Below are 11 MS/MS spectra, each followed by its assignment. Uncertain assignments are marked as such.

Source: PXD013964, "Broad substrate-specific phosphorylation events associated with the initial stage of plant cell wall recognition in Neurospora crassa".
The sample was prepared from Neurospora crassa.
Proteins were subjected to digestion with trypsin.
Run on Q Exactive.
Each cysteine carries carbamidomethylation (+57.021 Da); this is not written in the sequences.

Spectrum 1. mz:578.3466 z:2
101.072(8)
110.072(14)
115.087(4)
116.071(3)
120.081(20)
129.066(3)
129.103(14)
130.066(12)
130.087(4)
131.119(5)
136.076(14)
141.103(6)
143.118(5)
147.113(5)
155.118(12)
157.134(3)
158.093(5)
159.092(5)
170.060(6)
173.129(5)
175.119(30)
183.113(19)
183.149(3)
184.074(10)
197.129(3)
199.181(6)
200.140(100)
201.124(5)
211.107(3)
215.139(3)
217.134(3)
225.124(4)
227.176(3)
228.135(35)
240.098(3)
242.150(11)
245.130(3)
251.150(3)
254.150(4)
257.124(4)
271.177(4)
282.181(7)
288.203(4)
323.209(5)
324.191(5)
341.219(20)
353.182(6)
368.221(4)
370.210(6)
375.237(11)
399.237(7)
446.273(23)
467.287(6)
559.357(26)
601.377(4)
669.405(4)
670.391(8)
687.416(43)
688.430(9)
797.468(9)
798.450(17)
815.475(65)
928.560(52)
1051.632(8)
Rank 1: NLLQQLASLR
Confidence: almost certain
Species: Neurospora crassa | Order taken from the database: N1-L2
Assignments: y1 175.119 | y2 288.203 | y3 375.237 | y4 446.273 | y5 559.357 | y6 687.416 | y7 815.475 | y8 928.560 | b2 228.135 | b3 341.219 | y1-NH3 158.093 | y2-NH3 271.177 | y6-H2O 669.405 | y6-NH3 670.391 | y7-H2O 797.468 | y7-NH3 798.450 | y7-H2O 2+ 399.237 | b2-NH3 211.107 | b3-H2O 323.209 | b3-NH3 324.191 | a2 200.140 | internal SL-CO 173.129 | internal SL-H2O 183.113 | internal LL-CO 199.181 | internal SL 201.124 | internal LL 227.176 | internal LQ 242.150 | internal QQ 257.124 | internal LQQ 370.210 | Q immonium 101.072

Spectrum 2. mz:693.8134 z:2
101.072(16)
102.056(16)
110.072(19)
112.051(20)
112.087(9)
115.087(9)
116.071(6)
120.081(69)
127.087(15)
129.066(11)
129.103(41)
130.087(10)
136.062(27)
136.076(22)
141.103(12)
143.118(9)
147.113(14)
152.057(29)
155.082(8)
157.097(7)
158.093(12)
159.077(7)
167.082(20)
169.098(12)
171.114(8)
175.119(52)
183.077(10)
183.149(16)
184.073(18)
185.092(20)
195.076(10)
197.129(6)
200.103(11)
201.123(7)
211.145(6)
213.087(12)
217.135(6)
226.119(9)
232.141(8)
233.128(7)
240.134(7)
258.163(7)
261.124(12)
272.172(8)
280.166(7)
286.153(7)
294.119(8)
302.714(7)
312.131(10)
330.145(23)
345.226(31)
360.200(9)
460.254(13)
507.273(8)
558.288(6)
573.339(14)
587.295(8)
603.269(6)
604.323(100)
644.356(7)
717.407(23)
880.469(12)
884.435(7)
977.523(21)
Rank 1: GANS(+79.97)PYLPFGAGR
Confidence: almost certain
Species: Neurospora crassa | Order taken from the database: G1-A2, N3-S4, G10-A11
Assignments: y1 175.119 | y2 232.141 | y4 360.200 | y5 507.273 | y6 604.323 | y7 717.407 | y8 880.469 | y9 977.523 | b2 129.066 | y1-NH3 158.093 | y3-NH3 286.153 | y6-NH3 587.295 | b4-H3PO4 312.131 | a2 101.072 | R-NH3 immonium 112.087 | F immonium 120.081 | Y immonium 136.076

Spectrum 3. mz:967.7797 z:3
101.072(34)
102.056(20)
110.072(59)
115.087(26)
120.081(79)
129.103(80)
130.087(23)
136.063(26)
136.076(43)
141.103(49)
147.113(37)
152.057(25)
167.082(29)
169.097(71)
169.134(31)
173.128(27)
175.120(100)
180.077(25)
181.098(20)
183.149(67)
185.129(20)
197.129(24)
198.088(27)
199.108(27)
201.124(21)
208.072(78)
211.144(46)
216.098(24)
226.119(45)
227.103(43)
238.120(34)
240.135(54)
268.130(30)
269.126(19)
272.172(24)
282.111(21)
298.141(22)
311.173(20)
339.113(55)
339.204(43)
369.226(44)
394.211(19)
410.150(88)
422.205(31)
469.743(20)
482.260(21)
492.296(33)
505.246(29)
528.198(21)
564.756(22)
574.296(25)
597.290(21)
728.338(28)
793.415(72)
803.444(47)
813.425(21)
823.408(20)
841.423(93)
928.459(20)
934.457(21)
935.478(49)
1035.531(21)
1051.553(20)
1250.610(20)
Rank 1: LGHSEFGLPIQS(+79.97)AAPSTPGT(+79.97)PVDSTFK
Confidence: less likely
Other candidates: LGHSEFGLPIQSAAPS(+79.97)TPGT(+79.97)PVDSTFK [less likely]; LGHSEFGLPIQS(+79.97)AAPS(+79.97)TPGTPVDSTFK [less likely]; LGHSEFGLPIQS(+79.97)AAPST(+79.97)PGTPVDSTFK [less likely]
Assignments, taking the likeliest candidate: y1 147.113 | y4 482.260 | y5 597.290 | y7 793.415 | y10 2+ 564.756 | b7 728.338 | b8 841.423 | b9 2+ 469.743 | b10 1051.553 | y1-H2O 129.103 | y1-NH3 130.087 | b8-H2O 823.408 | a8 813.425 | internal AAP 240.135 | internal PIQ 339.204 | Q immonium 101.072 | E immonium 102.056 | H immonium 110.072 | F immonium 120.081

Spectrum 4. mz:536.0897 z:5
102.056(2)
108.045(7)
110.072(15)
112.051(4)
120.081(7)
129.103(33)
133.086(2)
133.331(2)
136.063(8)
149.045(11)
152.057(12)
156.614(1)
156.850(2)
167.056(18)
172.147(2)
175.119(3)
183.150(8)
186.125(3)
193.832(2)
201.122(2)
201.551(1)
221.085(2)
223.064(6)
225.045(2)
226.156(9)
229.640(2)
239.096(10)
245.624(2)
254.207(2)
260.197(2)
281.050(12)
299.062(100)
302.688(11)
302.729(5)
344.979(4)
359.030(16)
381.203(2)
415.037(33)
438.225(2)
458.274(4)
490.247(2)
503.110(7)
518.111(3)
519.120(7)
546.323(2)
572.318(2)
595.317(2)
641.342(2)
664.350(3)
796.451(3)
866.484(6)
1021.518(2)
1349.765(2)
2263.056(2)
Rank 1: LPPSAHGTLISDLGKPKPKS(+79.97)NPVSR
Confidence: highly likely
Species: Neurospora crassa | Order taken from the database: L1-T8, L9-D12, L13-S20, P22-S24
Assignments: y1 175.119 | y4 458.274 | y4 2+ 229.640 | y5 572.318 | b8 2+ 381.203 | b12 2+ 595.317 | y6-H3PO4 641.342 | y8-H3PO4 866.484 | y10-H3PO4 2+ 546.323 | y15-H3PO4 2+ 796.451 | a2 183.150 | H immonium 110.072

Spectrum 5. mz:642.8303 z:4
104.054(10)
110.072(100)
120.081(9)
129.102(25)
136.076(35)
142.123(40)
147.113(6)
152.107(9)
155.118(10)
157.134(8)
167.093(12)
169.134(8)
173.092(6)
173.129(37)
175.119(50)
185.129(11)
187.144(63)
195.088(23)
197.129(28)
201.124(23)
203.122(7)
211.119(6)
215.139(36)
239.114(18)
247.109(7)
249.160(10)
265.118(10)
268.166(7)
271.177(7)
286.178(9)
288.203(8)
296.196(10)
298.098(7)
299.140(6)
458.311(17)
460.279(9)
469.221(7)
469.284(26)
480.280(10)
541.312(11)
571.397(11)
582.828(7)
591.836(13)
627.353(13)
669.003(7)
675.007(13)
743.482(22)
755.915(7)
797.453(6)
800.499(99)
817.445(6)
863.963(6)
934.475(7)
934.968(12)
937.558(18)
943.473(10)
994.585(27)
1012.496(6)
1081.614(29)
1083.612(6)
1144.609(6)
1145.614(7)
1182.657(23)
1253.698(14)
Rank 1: ITVMTHCNTGSLATSGHGTALGIIR
Confidence: almost certain
Species: Neurospora crassa | Order taken from the database: I1-T2, V3-T5, C7-T9, G10-L12, T19-A20, G22-I23
Assignments: y1 175.119 | y2 288.203 | y4 458.311 | y5 571.397 | y7 743.482 | y8 800.499 | y9 937.558 | y9 2+ 469.284 | y10 994.585 | y11 1081.614 | y11 2+ 541.312 | y12 1182.657 | y12 2+ 591.836 | y13 1253.698 | y13 2+ 627.353 | y16 2+ 755.915 | y19 2+ 943.473 | y20 3+ 675.007 | b2 215.139 | y2-NH3 271.177 | y9-H2O 2+ 460.279 | y12-H2O 2+ 582.828 | y17-H2O 2+ 797.453 | y19-H2O 2+ 934.475 | y19-NH3 2+ 934.968 | b2-H2O 197.129 | b3-H2O 296.196 | a2 187.144 | internal LA-CO 157.134 | internal GH-CO 167.093 | internal AT 173.092 | internal TV-CO 173.129 | internal LA 185.129 | internal GH 195.088 | internal TV 201.124 | internal TH-CO 211.119 | internal TH 239.114 | internal LAT-H2O 268.166 | internal LAT 286.178 | internal HC 298.098 | internal VMTH 469.221 | M immonium 104.054 | H immonium 110.072

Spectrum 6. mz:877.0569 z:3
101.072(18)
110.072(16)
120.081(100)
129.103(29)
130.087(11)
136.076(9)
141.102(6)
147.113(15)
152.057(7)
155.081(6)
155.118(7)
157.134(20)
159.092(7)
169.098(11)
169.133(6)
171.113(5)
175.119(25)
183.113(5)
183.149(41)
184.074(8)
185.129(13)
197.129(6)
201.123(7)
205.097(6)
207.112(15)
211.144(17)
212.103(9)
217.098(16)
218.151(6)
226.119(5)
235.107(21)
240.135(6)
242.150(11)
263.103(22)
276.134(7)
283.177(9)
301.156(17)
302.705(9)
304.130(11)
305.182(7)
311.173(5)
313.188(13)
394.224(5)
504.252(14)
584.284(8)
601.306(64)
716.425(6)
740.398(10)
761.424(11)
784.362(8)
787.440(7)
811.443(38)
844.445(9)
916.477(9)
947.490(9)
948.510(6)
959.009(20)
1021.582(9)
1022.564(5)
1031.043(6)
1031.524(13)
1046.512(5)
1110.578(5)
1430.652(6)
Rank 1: FDLGALM(+15.99)SLHGESGS(+79.97)DEAGQKVER
Confidence: about even
Other candidates: FDLGALM(+15.99)SLHGES(+79.97)GSDEAGQKVER [less likely]
Species: Neurospora crassa
Assignments, taking the likeliest candidate: y1 175.119 | y7 787.440 | y7 2+ 394.224 | y8 916.477 | y9 1031.524 | b2 263.103 | b5 504.252 | y14-H3PO4 1430.652 | y15-H3PO4 2+ 784.362 | a2 235.107 | internal LGA 242.150 | Q immonium 101.072 | H immonium 110.072 | F immonium 120.081

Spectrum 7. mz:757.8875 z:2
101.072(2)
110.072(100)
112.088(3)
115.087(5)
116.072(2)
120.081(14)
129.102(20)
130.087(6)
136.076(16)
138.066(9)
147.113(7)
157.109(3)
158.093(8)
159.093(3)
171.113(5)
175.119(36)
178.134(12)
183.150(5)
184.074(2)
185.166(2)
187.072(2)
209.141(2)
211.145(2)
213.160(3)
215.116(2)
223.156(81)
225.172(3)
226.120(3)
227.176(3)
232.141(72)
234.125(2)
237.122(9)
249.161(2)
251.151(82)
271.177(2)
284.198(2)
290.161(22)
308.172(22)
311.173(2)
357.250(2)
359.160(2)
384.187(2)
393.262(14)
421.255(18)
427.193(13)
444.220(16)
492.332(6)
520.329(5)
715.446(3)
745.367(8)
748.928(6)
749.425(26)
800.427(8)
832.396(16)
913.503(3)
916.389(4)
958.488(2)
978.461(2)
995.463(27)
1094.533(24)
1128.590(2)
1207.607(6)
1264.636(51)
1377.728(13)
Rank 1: HLGIVYSGMIPDGR
Confidence: highly likely
Species: Neurospora crassa | Order taken from the database: G8-M9, P11-D12
Assignments: y1 175.119 | y2 232.141 | y4 444.220 | y7 745.367 | y8 832.396 | y9 995.463 | y10 1094.533 | y11 1207.607 | y12 1264.636 | y13 1377.728 | b2 251.151 | b3 308.172 | b4 421.255 | b5 520.329 | b9 958.488 | y1-H2O 157.109 | y1-NH3 158.093 | y2-NH3 215.116 | y4-NH3 427.193 | b3-H2O 290.161 | a2 223.156 | a4 393.262 | a5 492.332 | internal LG 171.113 | internal IP-CO 183.150 | internal IV-CO 185.166 | internal IP 211.145 | internal IV 213.160 | internal LGI 284.198 | H immonium 110.072 | R-NH3 immonium 112.088 | Y immonium 136.076

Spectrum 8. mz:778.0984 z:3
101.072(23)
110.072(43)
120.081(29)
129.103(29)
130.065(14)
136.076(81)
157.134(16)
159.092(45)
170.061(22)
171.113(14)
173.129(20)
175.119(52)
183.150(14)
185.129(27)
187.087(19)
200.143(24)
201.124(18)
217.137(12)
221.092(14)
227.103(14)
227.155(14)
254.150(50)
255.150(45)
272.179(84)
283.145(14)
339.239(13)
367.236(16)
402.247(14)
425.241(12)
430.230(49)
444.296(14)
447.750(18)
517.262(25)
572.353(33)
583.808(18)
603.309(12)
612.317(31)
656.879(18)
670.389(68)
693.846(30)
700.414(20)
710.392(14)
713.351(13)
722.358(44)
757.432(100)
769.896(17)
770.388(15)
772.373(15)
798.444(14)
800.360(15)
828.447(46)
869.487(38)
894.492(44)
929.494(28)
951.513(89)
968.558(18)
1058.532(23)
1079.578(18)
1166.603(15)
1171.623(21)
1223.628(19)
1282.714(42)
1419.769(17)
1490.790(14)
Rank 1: WIQTTLVAHGGSLVAQPEVVAR
Confidence: highly likely
Species: Neurospora crassa | Order taken from the database: W1-V7, G10-L13, P17-E18, V19-A21
Assignments: y1 175.119 | y4 444.296 | y6 670.389 | y7 798.444 | y8 869.487 | y9 968.558 | y13 1282.714 | y14 1419.769 | y14 2+ 710.392 | y15 1490.790 | b21 2+ 1079.578 | y9-NH3 951.513 | b5-H2O 612.317 | a2 272.179 | internal PEVV 425.241 | Q immonium 101.072 | H immonium 110.072 | W immonium 159.092

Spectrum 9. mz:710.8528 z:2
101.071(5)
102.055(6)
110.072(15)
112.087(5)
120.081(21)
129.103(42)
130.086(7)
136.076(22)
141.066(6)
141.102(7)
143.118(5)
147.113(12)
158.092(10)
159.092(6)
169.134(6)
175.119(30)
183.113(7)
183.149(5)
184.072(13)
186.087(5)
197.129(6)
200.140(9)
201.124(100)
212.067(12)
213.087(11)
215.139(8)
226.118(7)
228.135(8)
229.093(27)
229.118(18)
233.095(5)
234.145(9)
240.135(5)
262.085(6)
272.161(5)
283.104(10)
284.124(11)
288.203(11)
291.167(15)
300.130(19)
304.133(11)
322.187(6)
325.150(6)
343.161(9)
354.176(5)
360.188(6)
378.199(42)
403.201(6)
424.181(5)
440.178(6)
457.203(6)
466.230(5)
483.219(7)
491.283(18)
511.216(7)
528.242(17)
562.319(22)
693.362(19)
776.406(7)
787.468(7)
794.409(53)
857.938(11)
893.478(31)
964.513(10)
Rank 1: DINNAVTMALSGSK
Confidence: highly likely
Species: Neurospora crassa | Order taken from the database: D1-I2
Assignments: y1 147.113 | y2 234.145 | y3 291.167 | y4 378.199 | y5 491.283 | y6 562.319 | y7 693.362 | y8 794.409 | y9 893.478 | y10 964.513 | b2 229.118 | b3 343.161 | b4 457.203 | b5 528.242 | y1-H2O 129.103 | y1-NH3 130.086 | y4-H2O 360.188 | b3-H2O 325.150 | b4-NH3 440.178 | b5-NH3 511.216 | a2 201.124 | internal NA-CO 158.092 | internal NA 186.087 | internal IN-CO 200.140 | internal IN 228.135 | internal NN 229.093 | internal TM 233.095 | internal AVT 272.161 | internal NNA 300.130 | internal TMA 304.133 | internal AVTM 403.201

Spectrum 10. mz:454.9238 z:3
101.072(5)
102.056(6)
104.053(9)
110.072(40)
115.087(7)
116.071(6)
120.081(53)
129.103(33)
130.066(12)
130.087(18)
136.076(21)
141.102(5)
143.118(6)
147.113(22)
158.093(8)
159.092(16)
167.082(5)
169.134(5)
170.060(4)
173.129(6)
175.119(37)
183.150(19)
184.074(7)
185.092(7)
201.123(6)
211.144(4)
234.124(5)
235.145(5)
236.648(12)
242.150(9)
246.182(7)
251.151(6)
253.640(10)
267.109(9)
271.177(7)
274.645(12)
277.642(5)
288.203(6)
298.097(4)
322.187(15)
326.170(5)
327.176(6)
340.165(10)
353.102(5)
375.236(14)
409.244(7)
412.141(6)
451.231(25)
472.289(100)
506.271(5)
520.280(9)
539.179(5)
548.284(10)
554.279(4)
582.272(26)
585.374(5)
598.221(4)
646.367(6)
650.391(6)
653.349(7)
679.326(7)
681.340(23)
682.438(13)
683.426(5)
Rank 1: ALHEMVPLPSLR
Confidence: almost certain
Species: Neurospora crassa | Order taken from the database: L2-H3
Assignments: y1 175.119 | y2 288.203 | y3 375.236 | y4 472.289 | y4 2+ 236.648 | y5 585.374 | y11 2+ 646.367 | b3 322.187 | b4 451.231 | b5 582.272 | b6 681.340 | y1-NH3 158.093 | y2-NH3 271.177 | a5 554.279 | a6 653.349 | internal PS-H2O 167.082 | internal SL-CO 173.129 | internal PL-CO 183.150 | internal PS 185.092 | internal SL 201.123 | internal PL 211.144 | internal LH 251.151 | internal HE 267.109 | E immonium 102.056 | M immonium 104.053 | H immonium 110.072

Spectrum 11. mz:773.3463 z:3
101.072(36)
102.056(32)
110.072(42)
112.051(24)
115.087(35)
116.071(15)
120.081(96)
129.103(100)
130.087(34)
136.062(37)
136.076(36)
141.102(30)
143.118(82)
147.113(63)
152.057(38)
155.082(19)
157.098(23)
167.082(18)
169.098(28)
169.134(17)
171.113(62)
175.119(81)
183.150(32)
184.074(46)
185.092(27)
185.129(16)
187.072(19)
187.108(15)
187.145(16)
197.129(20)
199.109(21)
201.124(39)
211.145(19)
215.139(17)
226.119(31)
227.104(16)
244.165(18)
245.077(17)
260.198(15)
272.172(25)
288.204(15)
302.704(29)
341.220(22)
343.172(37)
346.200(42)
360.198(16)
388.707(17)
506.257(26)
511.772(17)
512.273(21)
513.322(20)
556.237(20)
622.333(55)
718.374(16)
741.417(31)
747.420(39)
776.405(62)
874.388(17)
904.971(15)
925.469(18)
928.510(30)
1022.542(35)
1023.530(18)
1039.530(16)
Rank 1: RGEPIS(+79.97)PGPS(+79.97)SAPSSFSWAIK
Confidence: about even
Other candidates: RGEPIS(+79.97)PGPSS(+79.97)APSSFSWAIK [about even]
Species: Neurospora crassa
Assignments, taking the likeliest candidate: y1 147.113 | y2 260.198 | y8 925.469 | y9 1022.542 | y9 2+ 511.772 | b3 343.172 | b8 874.388 | y1-H2O 129.103 | y1-NH3 130.087 | b6-H3PO4 622.333 | b7-H3PO4 2+ 360.198 | b8-H3PO4 776.405 | b8-H3PO4 2+ 388.707 | E immonium 102.056 | F immonium 120.081 | y9 2+ isotope 512.273